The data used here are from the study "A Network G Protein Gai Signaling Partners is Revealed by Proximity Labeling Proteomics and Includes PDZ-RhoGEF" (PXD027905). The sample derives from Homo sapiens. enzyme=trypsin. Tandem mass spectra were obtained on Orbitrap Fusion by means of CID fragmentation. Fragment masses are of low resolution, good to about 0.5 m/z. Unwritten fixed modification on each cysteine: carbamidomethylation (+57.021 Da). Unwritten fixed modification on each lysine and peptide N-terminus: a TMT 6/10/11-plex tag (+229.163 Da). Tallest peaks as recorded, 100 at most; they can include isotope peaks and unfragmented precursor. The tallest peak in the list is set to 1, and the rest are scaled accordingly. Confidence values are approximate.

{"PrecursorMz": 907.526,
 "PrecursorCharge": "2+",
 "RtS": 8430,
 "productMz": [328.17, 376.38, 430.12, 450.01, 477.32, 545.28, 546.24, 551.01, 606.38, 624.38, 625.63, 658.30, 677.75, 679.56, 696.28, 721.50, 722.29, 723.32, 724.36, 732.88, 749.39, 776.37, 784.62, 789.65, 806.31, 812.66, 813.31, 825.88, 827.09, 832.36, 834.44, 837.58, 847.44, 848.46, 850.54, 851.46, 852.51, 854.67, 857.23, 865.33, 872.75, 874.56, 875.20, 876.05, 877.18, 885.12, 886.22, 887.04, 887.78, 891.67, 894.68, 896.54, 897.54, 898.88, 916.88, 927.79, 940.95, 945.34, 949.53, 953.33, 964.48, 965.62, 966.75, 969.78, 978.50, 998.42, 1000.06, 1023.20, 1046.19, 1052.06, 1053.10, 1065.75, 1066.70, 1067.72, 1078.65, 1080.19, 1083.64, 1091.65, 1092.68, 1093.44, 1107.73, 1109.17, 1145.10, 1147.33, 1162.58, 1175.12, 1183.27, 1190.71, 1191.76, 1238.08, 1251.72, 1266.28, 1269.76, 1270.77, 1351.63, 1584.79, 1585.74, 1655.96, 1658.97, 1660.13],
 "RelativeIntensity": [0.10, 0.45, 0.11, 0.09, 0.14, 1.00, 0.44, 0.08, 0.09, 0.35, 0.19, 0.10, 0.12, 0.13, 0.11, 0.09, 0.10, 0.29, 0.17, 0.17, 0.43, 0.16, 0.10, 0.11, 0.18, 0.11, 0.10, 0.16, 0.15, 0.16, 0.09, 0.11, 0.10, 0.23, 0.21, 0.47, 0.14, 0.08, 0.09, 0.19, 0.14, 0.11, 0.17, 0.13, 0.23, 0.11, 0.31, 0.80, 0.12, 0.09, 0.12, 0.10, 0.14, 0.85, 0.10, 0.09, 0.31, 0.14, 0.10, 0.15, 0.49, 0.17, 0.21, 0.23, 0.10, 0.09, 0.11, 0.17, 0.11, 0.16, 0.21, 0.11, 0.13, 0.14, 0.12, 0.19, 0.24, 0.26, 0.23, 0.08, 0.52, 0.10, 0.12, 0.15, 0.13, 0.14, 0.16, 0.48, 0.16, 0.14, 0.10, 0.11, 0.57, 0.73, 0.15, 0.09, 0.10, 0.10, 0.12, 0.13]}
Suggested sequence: SLDGFTIQVFTK
Confidence: secure
Mods: only the fixed ones
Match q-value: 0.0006
Organism: Homo sapiens
Observed mass: 1813.037 Da
Residues the ladder does not order: S1-L2, G4-F5
Assigned peaks: 545.28 (b3) | 898.88 (prec-H2O^2+) | 1269.76 (y9) | 964.48 (y6) | 1190.71 (b9) | 851.46 (y5) | 376.38 (y1) | 546.24 (b3 iso1) | 749.39 (b5) | 624.38 (y3) | 723.32 (y4) | 1091.65 (b8) | 1092.68 (b8 iso1) | 850.54 (b6) | 724.36 (y4 iso1) | 965.62 (y6 iso1) | 832.36 (b6-H2O) | 1191.76 (b9 iso1) | 852.51 (y5 iso1) | 477.32 (y2) | 1065.75 (y7) | 430.12 (b2) | 1251.72 (y9-H2O) | 834.44 (y5-NH3) | 606.38 (y3-H2O)